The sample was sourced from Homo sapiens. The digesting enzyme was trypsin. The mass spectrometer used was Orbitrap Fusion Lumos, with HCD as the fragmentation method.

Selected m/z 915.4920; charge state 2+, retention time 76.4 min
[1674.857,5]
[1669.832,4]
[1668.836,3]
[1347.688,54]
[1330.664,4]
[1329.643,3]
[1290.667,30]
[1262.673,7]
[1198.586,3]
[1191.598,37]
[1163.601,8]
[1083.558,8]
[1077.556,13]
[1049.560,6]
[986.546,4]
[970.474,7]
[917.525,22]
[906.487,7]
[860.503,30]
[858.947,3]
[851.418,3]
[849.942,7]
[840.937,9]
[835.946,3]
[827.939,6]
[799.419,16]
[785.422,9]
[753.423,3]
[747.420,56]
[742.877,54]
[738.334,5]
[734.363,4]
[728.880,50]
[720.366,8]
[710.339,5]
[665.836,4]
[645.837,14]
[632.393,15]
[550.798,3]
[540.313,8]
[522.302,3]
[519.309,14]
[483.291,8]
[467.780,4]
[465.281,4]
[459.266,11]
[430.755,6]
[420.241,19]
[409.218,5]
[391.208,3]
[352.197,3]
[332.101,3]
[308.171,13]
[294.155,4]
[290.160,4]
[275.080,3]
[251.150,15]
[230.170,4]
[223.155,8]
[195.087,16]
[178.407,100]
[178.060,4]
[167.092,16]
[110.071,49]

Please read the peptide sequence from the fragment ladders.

The 2+ precursor at m/z 915.4920 corresponds to a neutral mass of 1828.969 Da.

Stepping through the y ions from the C-terminus, beginning from water plus a proton (19.018):
y? 483.291: +464.273 = a gap that this step does not resolve
y? 540.313: +57.022 = G
y? 753.423: +213.110 = possibly G + R, or N + V
y? 970.474: +217.051 = possibly C(+57.02) + G
y? 1083.558: +113.084 = L/I
y? 1198.586: +115.028 = D
MH+ exceeds the last y ion by 631.39, corresponding to a gap that this step does not resolve

Start at 1.007 (a proton) and follow the b series from the N-terminus:
b1 420.241: +419.234 = D with the terminal +304.21
b2 519.309: +99.068 = V
b3 632.393: +113.084 = L/I
b4 747.420: +115.027 = D
b5 860.503: +113.083 = L/I
b6 917.525: +57.022 = G
b7 1077.556: +160.031 = C(+57.02)
b8 1191.598: +114.042 = N
b9 1290.667: +99.069 = V
b10 1347.688: +57.021 = G
Gap between the last b ion and the whole peptide (MH+, less water): 464.28 = a gap that this step does not resolve

Partial sequence: [TMTpro]-DVLDLGC[Carbamidomethyl]NVG[gap 464.273]. L is written for L/I.

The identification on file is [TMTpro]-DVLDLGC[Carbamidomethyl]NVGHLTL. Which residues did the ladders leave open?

464.273 = HLTL (calculated 464.275)
Peptide mass: 1828.968 Da (calculated).

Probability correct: 99%
Peak identities: imm. H = 110.071, int GH-CO = 167.092, int GH = 195.087, int HL-CO = 223.155, int HL = 251.150, int C[Carbamidomethyl]N = 275.080, int VGH = 294.155, int GHL = 308.171, int GC[Carbamidomethyl]N = 332.101, int HLT = 352.197, int GHLT = 409.218, b1 = 420.241, y4-H2O = 465.281, y4 = 483.291, b2 = 519.309, y5-H2O = 522.302, y5 = 540.313, b3 = 632.393, b11-NH3^2+ = 734.363, b11^2+ = 742.877, b4 = 747.420, y7 = 753.423, b12^2+ = 799.419, b13-H2O^2+ = 840.937, b13^2+ = 849.942, b5 = 860.503, prec-H2O^2+ = 906.487, b6 = 917.525, y9 = 970.474, a7 = 1049.560, b7 = 1077.556, y10 = 1083.558, a8 = 1163.601, b8 = 1191.598, y11 = 1198.586, a9 = 1262.673, b9 = 1290.667, b10-NH3 = 1330.664, b10 = 1347.688